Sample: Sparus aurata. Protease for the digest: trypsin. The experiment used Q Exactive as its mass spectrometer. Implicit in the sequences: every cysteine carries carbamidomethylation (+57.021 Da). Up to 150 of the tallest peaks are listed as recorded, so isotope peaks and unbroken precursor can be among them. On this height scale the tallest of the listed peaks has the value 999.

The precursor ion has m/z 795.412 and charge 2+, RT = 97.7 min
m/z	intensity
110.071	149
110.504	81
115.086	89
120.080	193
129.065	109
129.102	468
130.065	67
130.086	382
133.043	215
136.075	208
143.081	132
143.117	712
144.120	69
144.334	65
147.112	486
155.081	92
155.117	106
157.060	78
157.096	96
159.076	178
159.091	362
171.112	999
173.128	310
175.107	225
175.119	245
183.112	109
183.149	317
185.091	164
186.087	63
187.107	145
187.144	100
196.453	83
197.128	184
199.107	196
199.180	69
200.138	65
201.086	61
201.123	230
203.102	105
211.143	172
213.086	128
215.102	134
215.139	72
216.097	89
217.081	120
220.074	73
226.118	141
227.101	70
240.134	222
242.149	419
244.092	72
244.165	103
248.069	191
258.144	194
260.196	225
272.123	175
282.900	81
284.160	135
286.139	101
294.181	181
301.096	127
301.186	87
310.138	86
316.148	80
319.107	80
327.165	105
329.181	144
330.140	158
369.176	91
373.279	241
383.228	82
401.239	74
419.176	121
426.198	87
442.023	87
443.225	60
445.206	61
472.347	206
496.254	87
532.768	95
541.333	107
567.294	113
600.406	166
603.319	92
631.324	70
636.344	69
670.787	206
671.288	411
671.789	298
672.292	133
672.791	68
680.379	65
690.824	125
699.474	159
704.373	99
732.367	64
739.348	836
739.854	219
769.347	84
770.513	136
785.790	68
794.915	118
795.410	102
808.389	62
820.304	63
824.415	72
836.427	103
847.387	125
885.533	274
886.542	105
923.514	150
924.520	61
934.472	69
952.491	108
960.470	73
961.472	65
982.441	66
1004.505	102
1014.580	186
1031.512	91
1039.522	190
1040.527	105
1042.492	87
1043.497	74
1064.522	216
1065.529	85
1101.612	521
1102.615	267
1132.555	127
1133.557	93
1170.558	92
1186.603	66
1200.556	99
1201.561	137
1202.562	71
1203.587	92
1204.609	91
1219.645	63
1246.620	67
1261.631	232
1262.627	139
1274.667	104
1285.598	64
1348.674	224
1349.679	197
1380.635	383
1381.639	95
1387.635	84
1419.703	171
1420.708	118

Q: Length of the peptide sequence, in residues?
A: 15 residues.

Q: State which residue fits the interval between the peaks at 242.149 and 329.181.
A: Gap of 87.032 observed, consistent with residue mass 87.032 for serine (S).

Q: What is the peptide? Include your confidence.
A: AVASCSEDAVQVLLK (secure, 99%)

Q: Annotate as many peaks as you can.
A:
* 129.102 = y(1)-H2O
* 130.086 = y(1)-NH3
* 133.043 = Imm-C(cam)
* 143.117 = a(2)
* 144.120 = a(2) 13C
* 147.112 = y(1)
* 171.112 = b(2)
* 240.134 = VAS-H2O internal
* 242.149 = b(3)
* 258.144 = VAS internal
* 260.196 = y(2)
* 286.139 = DAV internal
* 301.096 = ASC-H2O internal
* 301.186 = a(4)
* 319.107 = ASC internal
* 329.181 = b(4)
* 373.279 = y(3)
* 472.347 = y(4)
* 600.406 = y(5)
* 631.324 = y(11)++
* 699.474 = y(6)
* 770.513 = y(7)
* 795.410 = parent++
* 820.304 = b(8)
* 885.533 = y(8)
* 886.542 = y(8) 13C
* 1014.580 = y(9)
* 1101.612 = y(10)
* 1102.615 = y(10) 13C
* 1261.631 = y(11)
* 1262.627 = y(11) 13C
* 1348.674 = y(12)
* 1349.679 = y(12) 13C
* 1419.703 = y(13)
* 1420.708 = y(13) 13C
Likely interfering peptide: TTTDMSGNTICLFK (2+, m/z 794.87): b(2) 203.102, y(2) 294.181, b(4) 419.176, y(4) 567.294, y(5) 680.379, y(8) 952.491, y(9) 1039.522, y(10) 1170.558